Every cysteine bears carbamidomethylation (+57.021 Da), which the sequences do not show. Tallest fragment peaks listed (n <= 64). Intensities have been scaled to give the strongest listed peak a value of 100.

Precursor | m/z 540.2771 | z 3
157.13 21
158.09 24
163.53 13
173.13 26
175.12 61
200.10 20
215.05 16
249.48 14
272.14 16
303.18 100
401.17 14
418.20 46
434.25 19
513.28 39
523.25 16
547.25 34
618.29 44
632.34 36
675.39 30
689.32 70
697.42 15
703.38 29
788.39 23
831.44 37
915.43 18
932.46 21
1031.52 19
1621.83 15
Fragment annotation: y1+ (175.12); y3+ (303.18); y4+ (418.20); y5+ (547.25); y6+ (618.29); y7+ (689.32); y8+ (788.39); b6+ (632.34); b7+ (703.38); b8+ (831.44); y1-NH3+ (158.09); y4-NH3+ (401.17); internal-AQ (200.10)
Putative peptide: KSTPFAAQVAAEN[Deamidated]AGR
Confidence: 99%
Modified residues: deamidation on N13 | Elemental formula: C69H111N21O24 | From protein: Small ribosomal subunit protein uS11 (rpsK, Q1LI61) | Protein positions: 61-76 | Precursor neutral mass: 1617.809 Da

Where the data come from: Taxonomy: Cupriavidus metallidurans CH34. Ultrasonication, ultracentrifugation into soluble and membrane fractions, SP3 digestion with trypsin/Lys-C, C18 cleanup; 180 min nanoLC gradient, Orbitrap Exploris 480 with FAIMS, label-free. Experimental condition: medium: Tris-buffered mineral salt medium with sodium gluconate. For digestion, trypsin was used. Instrument and fragmentation method: Orbitrap Exploris 480, HCD.